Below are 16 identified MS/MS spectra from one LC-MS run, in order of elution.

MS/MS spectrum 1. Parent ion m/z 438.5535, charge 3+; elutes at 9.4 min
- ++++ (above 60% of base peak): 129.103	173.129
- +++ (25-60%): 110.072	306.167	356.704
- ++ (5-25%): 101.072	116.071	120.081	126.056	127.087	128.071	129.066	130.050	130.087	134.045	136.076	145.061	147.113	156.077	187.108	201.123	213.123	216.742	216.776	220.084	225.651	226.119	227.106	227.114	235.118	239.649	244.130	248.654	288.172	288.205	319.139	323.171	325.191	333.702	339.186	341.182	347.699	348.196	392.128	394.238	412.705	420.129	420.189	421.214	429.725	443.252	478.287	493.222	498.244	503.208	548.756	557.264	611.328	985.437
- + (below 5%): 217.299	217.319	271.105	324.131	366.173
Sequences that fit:
1. SLKGSDDIRAHD | 99%
Explained peaks: a2 (173.13); imm H (110.07); y5++ (306.17); y9++ (493.22); y10++ (557.26); y5 (611.33); y9 (985.44); b2 (201.12); y1 (134.05); internal IRAH (478.29); y10-NH3++ (548.76); y4 (498.24); y3-H2O (324.13); y2 (271.11)

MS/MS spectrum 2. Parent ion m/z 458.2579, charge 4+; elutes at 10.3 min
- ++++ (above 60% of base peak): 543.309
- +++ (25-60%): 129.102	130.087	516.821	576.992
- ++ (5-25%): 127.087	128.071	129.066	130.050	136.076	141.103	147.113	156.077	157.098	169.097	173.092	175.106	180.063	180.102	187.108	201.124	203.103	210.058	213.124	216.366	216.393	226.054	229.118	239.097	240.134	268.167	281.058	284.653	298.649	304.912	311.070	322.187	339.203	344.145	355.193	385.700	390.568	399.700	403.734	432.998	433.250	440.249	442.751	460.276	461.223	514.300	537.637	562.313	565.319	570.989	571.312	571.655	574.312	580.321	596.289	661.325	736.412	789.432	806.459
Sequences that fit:
1. TTSGRSAHLISKYRPR | 90%
Explained peaks: y14+++ (543.31); y15+++ (576.99); y8++ (516.82); y7++ (460.28); a2 (175.11); y13+++ (514.30); y6++ (403.73); internal AHL (322.19); y6 (806.46); imm Y (136.08); y6-NH3 (789.43); b2 (203.10); y15++++ (433.00); y4-NH3 (574.31); b8++ (399.70); y9+++ (390.57); b7 (661.33); y15++++ M+1 (433.25)

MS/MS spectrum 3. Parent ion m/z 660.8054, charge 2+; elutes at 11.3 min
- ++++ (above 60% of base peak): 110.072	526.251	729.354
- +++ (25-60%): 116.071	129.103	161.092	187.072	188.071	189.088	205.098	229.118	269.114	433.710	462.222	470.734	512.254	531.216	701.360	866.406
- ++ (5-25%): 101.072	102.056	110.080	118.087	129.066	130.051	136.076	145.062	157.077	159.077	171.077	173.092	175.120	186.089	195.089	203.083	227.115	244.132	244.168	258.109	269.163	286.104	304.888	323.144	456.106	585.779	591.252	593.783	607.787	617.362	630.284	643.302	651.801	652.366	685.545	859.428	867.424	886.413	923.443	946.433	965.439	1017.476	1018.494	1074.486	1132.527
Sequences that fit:
1. TSDGTARQEAGEV | 99%
Explained peaks: a2 (161.09); b2 (189.09); y2-H2O (229.12); b10 (1017.48); y11 (1132.53); imm E (102.06); y1 (118.09); b9 (946.43); b11 (1074.49); precursor-H2O++ (651.80); b2-H2O (171.08); imm Q (101.07); b3-H2O (286.10); y8 (859.43)

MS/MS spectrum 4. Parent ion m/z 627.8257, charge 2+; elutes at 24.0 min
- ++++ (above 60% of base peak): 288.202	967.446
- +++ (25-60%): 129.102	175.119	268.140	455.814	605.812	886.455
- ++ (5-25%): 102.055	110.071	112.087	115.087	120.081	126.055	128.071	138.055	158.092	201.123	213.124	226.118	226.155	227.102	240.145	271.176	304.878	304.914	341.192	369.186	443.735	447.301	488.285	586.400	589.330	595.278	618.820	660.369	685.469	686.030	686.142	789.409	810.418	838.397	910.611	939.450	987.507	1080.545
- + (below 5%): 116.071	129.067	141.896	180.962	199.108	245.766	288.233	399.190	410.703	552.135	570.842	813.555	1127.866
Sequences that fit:
1. [Gln->pyro-Glu]-QRTPEATAEIR | 99%
Explained peaks: y2 (288.20); b9 (967.45); y1 (175.12); b2 (268.14); y8 (886.46); precursor-H2O++ (618.82); y9 (987.51); y6 (660.37); b3 (369.19); y8++ (443.74); y5 (589.33); a9 (939.45); y2-NH3 (271.18); b8 (838.40); a3 (341.19); b5 (595.28); y1-NH3 (158.09); y7 (789.41); internal PE (227.10); a2 (240.15); imm R-NH3 (112.09); y4 (488.29); imm E (102.06); b10 (1080.55); internal TP (199.11); internal TPEA (399.19); b8-H2O++ (410.70)

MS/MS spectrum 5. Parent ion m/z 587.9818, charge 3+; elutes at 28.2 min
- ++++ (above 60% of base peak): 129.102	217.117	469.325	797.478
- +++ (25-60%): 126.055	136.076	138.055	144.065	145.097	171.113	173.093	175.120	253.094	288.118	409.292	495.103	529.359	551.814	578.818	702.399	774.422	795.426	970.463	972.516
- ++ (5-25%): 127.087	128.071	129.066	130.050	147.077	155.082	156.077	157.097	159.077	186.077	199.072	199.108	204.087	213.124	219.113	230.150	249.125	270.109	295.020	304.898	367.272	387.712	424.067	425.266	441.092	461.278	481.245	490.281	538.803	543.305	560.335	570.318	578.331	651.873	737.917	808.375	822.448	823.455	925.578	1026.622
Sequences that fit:
1. ATDATFETKPFKLHR | 99%
Explained peaks: y6 (797.48); a2 (145.10); y1 (175.12); b3 (288.12); y13++ (795.43); b2 (173.09); y11++ (702.40); y10++ (651.87); b2-H2O (155.08); b3-H2O (270.11); y12++ (737.92); y9++ (578.33); y8 (1026.62); y7 (925.58); y3 (425.27)

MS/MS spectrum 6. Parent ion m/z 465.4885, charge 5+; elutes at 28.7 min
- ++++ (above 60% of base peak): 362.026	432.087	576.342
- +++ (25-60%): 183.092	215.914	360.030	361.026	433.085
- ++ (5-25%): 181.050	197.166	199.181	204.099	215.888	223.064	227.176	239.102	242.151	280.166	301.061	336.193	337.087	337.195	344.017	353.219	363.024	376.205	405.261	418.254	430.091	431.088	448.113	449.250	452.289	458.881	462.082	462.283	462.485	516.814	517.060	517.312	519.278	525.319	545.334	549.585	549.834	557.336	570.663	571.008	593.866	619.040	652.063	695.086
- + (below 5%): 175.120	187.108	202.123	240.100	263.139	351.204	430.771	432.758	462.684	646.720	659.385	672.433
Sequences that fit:
1. KLQVKGPVRMPTKTLRITTR | 90%
Explained peaks: y15+++ (576.34); y17+++ (652.06); y14+++ (557.34); y16+++ (619.04); precursor-NH3^5 M+1 (462.28); precursor-NH3^5 (462.08); b3-NH3 (353.22); precursor-NH3^5 M+2 (462.49); y10++ (593.87); b4-NH3 (452.29); y9++ (545.33); y7++ (430.77); y1 (175.12); precursor-NH3^5 M+3 (462.68); y11++ (659.39)

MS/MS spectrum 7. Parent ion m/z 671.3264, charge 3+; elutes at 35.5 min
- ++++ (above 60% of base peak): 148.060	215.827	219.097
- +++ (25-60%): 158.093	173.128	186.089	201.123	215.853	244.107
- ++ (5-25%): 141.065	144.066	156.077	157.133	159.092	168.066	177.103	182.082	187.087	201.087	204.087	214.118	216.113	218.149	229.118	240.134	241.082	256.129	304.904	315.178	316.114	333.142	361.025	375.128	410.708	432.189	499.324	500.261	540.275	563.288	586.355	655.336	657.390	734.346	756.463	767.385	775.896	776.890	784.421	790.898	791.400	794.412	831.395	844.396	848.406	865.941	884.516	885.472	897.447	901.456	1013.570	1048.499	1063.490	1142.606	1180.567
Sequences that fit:
1. GWKQGSGFTNTM[Oxidation]RIVNAE | 99%
Explained peaks: y1 (148.06); y2 (219.10); b2 (244.11); a2 (216.11); imm W (159.09); b4 (500.26); y3 (333.14); b10 (1063.49); b8 (848.41); b13++ (734.35); b16++ (897.45); y2-H2O (201.09); y7-NH3 (831.40); b14++ M+1 (791.40); y3-NH3 (316.11); b14++ (790.90)
Probably co-isolated: TVEEQVASPALKA (2+), giving b2 (201.12); y2 (218.15); y5 (499.32); y6 (586.36); y7 (657.39); y8 (756.46); y9 (884.52); y10 (1013.57); y11 (1142.61)

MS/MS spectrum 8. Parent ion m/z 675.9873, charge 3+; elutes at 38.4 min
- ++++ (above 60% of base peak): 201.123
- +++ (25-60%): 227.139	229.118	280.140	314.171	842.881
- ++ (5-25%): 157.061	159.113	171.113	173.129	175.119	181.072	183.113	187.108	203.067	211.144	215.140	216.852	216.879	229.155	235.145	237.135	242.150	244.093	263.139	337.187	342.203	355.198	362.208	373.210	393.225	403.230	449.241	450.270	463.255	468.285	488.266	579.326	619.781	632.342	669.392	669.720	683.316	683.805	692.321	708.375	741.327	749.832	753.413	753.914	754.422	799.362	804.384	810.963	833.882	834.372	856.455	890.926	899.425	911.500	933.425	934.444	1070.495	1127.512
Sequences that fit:
1. DLLSVDQQGHENTADREV | 99%
Explained peaks: a2 (201.12); b2 (229.12); y15++ (842.88); y13++ (749.83); y10 (1127.51); y12-NH3++ (683.81); y16++ (899.43); y14++ (799.36); y8 (933.43); y3 (403.23); y7 (804.38); y15-NH3++ (834.37); internal SV (187.11); internal SV-CO (159.11); y9 (1070.50); y12++ (692.32); internal DQ (244.09); y13-NH3++ (741.33); y15-H2O++ (833.88); b3 (342.20); y12-H2O++ (683.32); y11-NH3++ (619.78)

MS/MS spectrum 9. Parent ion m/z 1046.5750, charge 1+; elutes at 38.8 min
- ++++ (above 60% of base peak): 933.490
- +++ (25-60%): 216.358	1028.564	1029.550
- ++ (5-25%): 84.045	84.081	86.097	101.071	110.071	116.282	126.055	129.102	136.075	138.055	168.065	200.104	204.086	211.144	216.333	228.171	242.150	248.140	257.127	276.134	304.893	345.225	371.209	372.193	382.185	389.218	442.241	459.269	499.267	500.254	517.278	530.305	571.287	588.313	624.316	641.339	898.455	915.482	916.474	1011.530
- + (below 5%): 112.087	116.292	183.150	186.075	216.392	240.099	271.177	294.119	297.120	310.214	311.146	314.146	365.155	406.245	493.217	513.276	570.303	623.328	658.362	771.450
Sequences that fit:
1. QFLQANGRL | 99%
Explained peaks: precursor-NH3 (1029.55); precursor-H2O (1028.56); b3 (389.22); imm L/I (86.10); b2 (276.13); b4-NH3 (500.25); y4-NH3 (442.24); b8 (915.48); a1 (101.07); b5-NH3 (571.29); internal LQ (242.15); imm Q-NH3 (84.05); b5 (588.31); b4 (517.28); y6-NH3 (641.34); y5 (530.31); a2 (248.14); b4-H2O (499.27); y4 (459.27); b8-NH3 (898.46); y3 (345.23); internal QA (200.10); y7 (771.45); y5-NH3 (513.28); internal QAN (314.15); y6 (658.36); b5-H2O (570.30); imm R-NH3 (112.09)

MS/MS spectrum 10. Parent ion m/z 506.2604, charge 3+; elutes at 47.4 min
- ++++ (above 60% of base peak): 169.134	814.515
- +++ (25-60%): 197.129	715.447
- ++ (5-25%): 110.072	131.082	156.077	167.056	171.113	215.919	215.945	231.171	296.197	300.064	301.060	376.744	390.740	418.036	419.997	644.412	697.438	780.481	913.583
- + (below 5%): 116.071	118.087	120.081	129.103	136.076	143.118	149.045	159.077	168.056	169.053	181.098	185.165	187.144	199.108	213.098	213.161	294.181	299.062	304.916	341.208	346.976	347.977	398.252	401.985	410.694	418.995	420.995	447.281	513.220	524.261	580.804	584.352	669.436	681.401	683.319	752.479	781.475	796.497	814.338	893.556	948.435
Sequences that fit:
1. SAPTLVAGHGLGGWGH | 90%
Explained peaks: imm H (110.07); a2 (131.08); y1 (156.08); y2 (213.10); y12++ (580.80); b2 (159.08); y7 (683.32); y11++ (524.26); y8++ (410.69); y5 (513.22); y10 (948.44)

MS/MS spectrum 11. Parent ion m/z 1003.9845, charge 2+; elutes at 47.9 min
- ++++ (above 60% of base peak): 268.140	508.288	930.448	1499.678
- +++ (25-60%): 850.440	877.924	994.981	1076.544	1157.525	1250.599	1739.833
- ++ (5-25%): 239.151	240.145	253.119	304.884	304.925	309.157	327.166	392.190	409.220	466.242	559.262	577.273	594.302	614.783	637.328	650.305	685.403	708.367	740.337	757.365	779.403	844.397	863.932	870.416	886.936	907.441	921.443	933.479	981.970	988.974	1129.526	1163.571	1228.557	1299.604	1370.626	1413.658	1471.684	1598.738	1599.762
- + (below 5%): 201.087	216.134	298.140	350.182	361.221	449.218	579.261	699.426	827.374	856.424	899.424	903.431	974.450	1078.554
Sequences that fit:
1. [Gln->pyro-Glu]-QRPTQYSSPEAAAEVRSF | 99%
Explained peaks: y4 (508.29); b2 (268.14); b14 (1499.68); y16 (1739.83); b16++ (877.92); y8 (850.44); y10 (1076.54); precursor-H2O++ (994.98); b10 (1157.53); y12 (1250.60); y11 (1163.57); y3-NH3 (392.19); a2 (240.15); y13 (1413.66); internal PTQ (327.17); b13 (1370.63); b6-NH3 (740.34); b12 (1299.60); b17++ (921.44); b11 (1228.56); y7 (779.40); y2 (253.12); b5-NH3 (577.27); a14 (1471.68); y6 (708.37); b11++ (614.78); y3 (409.22); b15 (1598.74); b7 (844.40); b12++ (650.31); b4 (466.24); y5 (637.33); b5 (594.30); y16++ (870.42); internal PTQ-H2O (309.16); b6 (757.37); a10 (1129.53); b7-NH3 (827.37); b4-NH3 (449.22); internal EA (201.09); b10++ (579.26); internal PEA (298.14)

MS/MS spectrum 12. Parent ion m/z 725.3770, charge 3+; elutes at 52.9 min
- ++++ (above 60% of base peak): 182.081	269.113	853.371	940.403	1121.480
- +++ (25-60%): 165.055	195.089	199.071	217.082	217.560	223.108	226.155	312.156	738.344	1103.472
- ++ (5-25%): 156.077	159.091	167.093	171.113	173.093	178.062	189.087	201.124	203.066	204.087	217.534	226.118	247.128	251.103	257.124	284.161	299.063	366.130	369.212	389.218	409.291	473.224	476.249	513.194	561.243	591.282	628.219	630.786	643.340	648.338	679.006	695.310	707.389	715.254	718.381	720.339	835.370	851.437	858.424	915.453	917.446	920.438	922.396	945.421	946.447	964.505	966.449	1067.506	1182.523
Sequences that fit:
1. GHFGRDGFAWEQAKKLVLD | 90%
Explained peaks: b2 (195.09); imm W (159.09); b9 (945.42); b11++ (630.79); a2 (167.09); b17++ (964.51); b9++ (473.22); y2 (247.13); b15++ (858.42); a9 (917.45)

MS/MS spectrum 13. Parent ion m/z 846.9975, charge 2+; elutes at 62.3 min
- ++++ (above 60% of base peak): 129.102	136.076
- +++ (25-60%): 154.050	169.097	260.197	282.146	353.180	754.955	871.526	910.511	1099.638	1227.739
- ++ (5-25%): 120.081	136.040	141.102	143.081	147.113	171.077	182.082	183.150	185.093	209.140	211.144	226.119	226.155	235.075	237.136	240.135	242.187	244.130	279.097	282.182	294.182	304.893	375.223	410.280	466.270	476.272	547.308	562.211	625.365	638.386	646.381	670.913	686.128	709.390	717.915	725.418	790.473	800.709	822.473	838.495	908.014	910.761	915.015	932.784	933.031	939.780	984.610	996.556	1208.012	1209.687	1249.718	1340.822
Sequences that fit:
1. [Acetyl]-AAPALKDLPKVATDLK | 99%
Explained peaks: y1-H2O (129.10); b4 (353.18); y14++ (754.96); b3 (282.15); y8 (871.53); y2 (260.20); y10 (1099.64); y11 (1227.74); internal PAL (282.18); b7 (709.39); y5 (547.31); internal PALKDL (638.39); b8 (822.47); y9 (984.61); y12++ (670.91); y1 (147.11); y2-H2O (242.19); internal APA (240.14); y6 (646.38); y15++ (790.47); b2 (185.09); precursor-NH3++ (838.50); internal PALK (410.28); y4 (476.27); y12 (1340.82); b5 (466.27); y3 (375.22)

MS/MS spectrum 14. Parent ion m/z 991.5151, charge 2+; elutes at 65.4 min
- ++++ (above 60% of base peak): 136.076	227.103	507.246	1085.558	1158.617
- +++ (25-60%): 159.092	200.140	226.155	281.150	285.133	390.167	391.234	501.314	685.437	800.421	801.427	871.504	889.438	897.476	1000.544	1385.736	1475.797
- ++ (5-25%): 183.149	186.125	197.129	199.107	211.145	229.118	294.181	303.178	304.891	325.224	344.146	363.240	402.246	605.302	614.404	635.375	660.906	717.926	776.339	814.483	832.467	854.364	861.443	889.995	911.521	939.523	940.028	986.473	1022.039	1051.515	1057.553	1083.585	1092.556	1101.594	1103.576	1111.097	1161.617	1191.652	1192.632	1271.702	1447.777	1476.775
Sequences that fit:
1. FHPEGAHLPVPPPVPEYV | 90%
Explained peaks: b10 (1085.56); imm Y (136.08); y4 (507.25); b8 (889.44); y8 (897.48); internal PVPP (391.23); b2 (285.13); b14 (1475.80); internal PEY (390.17); y7 (800.42); y2 (281.15); b7 (776.34); a8 (861.44); internal PEGAHL (605.30); b9 (986.47); internal PVP (294.18)

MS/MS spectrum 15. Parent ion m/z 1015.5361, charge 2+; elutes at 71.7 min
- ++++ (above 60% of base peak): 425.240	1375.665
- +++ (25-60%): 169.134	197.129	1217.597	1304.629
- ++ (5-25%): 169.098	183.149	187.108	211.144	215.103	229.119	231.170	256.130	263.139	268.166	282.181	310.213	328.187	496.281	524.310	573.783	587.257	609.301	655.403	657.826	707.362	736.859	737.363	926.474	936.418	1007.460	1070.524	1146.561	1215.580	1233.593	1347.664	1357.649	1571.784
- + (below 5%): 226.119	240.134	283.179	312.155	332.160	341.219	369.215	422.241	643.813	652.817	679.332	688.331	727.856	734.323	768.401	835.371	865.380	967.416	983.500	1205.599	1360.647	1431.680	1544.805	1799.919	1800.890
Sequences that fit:
1. SAPIATTFHGSYAAPVIDVL | 99%
Explained peaks: internal PVID (425.24); b14 (1375.67); b13 (1304.63); internal API (282.18); internal PVI (310.21); internal PVIDV (524.31); y6 (655.40); y2 (231.17); y3-H2O (328.19); b12 (1233.59); internal APV (268.17); b3 (256.13); b16 (1571.78); b9 (926.47); b11 (1070.52); a14 (1347.66); b12-H2O (1215.58); b14-H2O (1357.65); b15++ M+1 (737.36); b15++ (736.86); b10 (983.50); b13++ (652.82); b14-H2O++ (679.33); internal AAP (240.13); b5-H2O (422.24); b14++ (688.33); a12 (1205.60); b4 (369.22); b13-H2O++ (643.81); a4 (341.22); b15-H2O++ (727.86)

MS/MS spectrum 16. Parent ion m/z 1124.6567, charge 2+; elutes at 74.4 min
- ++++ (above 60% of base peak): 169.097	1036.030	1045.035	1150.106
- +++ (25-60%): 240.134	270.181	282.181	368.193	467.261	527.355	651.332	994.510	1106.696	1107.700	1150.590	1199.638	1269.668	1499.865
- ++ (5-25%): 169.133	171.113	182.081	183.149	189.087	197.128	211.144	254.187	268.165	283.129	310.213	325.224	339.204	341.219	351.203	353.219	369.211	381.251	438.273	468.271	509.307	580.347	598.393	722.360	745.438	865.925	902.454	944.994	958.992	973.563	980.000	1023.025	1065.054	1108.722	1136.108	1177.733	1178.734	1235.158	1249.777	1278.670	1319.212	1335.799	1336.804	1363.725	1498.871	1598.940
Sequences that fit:
1. GLLPAAQVYSAAPVVAAAAPVLAK | 90%
Explained peaks: y5 (527.36); y12 M+1 (1107.70); y12 (1106.70); y15 M+1 (1336.80); y13 M+1 (1178.73); y16 (1498.87); b4 (381.25); y6 (598.39); y13 (1177.73); b2 (171.11); y15 (1335.80)

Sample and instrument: The sample under study is from Hermetia illucens. The study looks for antimicrobial peptides that black soldier fly larvae make when challenged with the sulfate-reducing bacterium Desulfovibrio vulgaris. Fifth-instar larvae injected with D. vulgaris were compared with untreated control larvae by peptidomics, and upregulated peptides were screened as antimicrobial candidates. Experimental condition: material: whole larvae; time: fifth-instar larvae, 24 h after challenge; treatment: untreated control; extract: 8 M urea lysate, ultrafiltration filtrate (peptides). No protease was used to prepare these peptides. The spectra come from Q Exactive HF-X, and fragmentation was by HCD.